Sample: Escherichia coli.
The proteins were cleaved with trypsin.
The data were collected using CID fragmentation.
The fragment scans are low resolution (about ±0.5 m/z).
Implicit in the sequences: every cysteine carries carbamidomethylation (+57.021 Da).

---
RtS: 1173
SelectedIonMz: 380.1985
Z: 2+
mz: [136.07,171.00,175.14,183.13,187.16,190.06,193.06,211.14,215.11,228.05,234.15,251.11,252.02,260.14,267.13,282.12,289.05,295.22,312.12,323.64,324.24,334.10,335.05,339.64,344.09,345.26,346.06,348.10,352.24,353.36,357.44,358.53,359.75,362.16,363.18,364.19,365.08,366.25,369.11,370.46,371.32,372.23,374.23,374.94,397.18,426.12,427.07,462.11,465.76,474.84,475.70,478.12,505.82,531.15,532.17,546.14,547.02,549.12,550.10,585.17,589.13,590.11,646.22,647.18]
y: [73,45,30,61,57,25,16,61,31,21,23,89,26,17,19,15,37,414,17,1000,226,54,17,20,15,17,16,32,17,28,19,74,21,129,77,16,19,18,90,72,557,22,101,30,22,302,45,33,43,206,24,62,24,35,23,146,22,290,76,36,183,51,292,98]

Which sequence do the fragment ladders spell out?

Since the precursor at m/z 380.1985 has charge 2+, its neutral mass is 758.382 Da.

Starting from water plus a proton (19.018), the y series reads from the C-terminus:
y1 175.14: +156.12 = R
y2 312.12: +136.98 = H
y3 369.11: +56.99 = G
y4 426.12: +57.01 = G
y5 589.13: +163.01 = Y
y6 646.22: +57.09 = G
Gap from the last y ion to MH+: 113.17 = L/I

Beginning at a proton (1.007), read the b ions from the N-terminus:
b2 171.00: +169.99 = a gap consistent with A + V, or G + L/I
b3 334.10: +163.10 = Y
b(n) 585.17: +251.07 = a gap consistent with H + N
Mass difference, last b ion to MH+ minus H2O: 156.21 = R

The peptide assignment is LGYGGHR, for which the calculated mass is 758.382 Da. Telling L from I takes more than these masses.

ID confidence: confident, 99%
Identified fragments: 323.64 [y6++] | 371.32 [parent-H2O++] | 295.22 [y5++] | 426.12 [y4+] | 646.22 [y6+] | 589.13 [y5+] | 647.18 [y6+ isotope] | 369.11 [y3+] | 136.07 [imm. Y] | 334.10 [b3+] | 590.11 [y5+ isotope] | 171.00 [b2+] | 427.07 [y4+ isotope] | 585.17 [b6+] | 175.14 [y1+] | 312.12 [y2+]